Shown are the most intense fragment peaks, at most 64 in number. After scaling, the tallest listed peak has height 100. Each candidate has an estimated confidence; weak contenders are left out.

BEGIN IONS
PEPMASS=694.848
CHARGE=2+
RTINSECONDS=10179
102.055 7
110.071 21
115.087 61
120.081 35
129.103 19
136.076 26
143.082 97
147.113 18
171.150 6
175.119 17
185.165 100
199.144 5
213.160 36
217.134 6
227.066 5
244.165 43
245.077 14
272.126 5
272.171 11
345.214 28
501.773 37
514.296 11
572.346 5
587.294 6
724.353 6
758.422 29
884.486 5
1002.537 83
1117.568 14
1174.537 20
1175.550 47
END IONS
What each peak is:
  147.113 y1
  244.165 y2
  345.214 y3
  572.346 y5
  758.422 y6
  1002.537 y8
  501.773 y8++
  1117.568 y9
  143.082 b2
  272.126 b3
  129.103 y1-H2O
  115.087 a2
  227.066 internal ED-H2O
  245.077 internal ED
  102.055 immonium E
  120.081 immonium F
Best candidate: AAEDPFWNITPK
ID confidence: confident
PTMs: none | Intensity explained: 61% | Bond coverage: 8 of 11 | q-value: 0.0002 | From protein: dGMP, dTMP, dhydroxyCMP kinase (PP_1964, Q88LG8) | Protein positions: 141-152 | Stretches of unproven order: P5-F6, N8-I9

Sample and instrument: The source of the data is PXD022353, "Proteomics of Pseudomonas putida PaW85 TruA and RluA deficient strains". Sampled organism(s): Pseudomonas putida KT2440. Peptides were produced with trypsin as the protease. Mass spectrometer: LTQ Orbitrap XL.